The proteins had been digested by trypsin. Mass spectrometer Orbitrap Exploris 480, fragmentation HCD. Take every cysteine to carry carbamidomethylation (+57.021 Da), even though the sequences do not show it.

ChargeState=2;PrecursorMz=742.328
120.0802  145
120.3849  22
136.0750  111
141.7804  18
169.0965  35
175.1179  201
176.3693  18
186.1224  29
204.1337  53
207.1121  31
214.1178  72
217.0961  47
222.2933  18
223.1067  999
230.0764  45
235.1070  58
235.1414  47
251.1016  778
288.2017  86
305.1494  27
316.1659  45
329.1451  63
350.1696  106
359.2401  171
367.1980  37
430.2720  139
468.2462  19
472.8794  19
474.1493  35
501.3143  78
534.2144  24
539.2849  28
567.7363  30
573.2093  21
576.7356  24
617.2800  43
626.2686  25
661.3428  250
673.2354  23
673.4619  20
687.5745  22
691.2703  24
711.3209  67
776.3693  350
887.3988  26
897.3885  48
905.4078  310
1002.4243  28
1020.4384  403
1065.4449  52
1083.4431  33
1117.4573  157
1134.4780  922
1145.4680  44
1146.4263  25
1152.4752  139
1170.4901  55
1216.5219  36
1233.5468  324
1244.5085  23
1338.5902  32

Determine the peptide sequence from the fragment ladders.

From precursor m/z 742.328 and charge 2+, the neutral mass comes to 1482.641 Da.

y-ion ladder, read starting at the C-terminus, from H2O plus a proton (19.018):
y1 175.1179: +156.1001 = R
y2 288.2017: +113.0838 = L/I
y3 359.2401: +71.0384 = A
y4 430.2720: +71.0319 = A
y5 501.3143: +71.0423 = A
y6 661.3428: +160.0285 = C(+57.02)
y7 776.3693: +115.0265 = D
y8 905.4078: +129.0385 = E
y9 1020.4384: +115.0306 = D
y10 1134.4780: +114.0396 = N
y11 1233.5468: +99.0688 = V
Going from the last y ion to the whole peptide (MH+): 250.10 = maybe S + Y; order not shown

b series from the N-terminal end, starting value H+ (1.007):
b2 251.1016: +250.0943 = maybe S + Y; order not shown
b3 350.1696: +99.0680 = V

The steps fix {250.0943}VNDEDCAAALR, where a mass stands for residues that they leave open. L stands for leucine or isoleucine, which have the same mass.

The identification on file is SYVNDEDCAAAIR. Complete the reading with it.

250.0943 Da is SY, whose residues add up to 250.095.
Its calculated mass is 1482.641 Da, and the precursor gives 1482.641.

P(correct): 99%
Ion assignments: 223.1067 [a2], 1134.4780 [y10], 251.1016 [b2], 1020.4384 [y9], 776.3693 [y7], 1233.5468 [y11], 905.4078 [y8], 661.3428 [y6], 175.1179 [y1], 359.2401 [y3], 1117.4573 [y10-NH3], 430.2720 [y4], 136.0750 [imm Y], 350.1696 [b3], 288.2017 [y2], 501.3143 [y5], 214.1178 [internal VN], 329.1451 [internal VND], 230.0764 [internal ND], 617.2800 [y11(2+)], 1216.5219 [y11-NH3], 186.1224 [internal VN-CO], 1002.4243 [y9-H2O], 887.3988 [y8-H2O]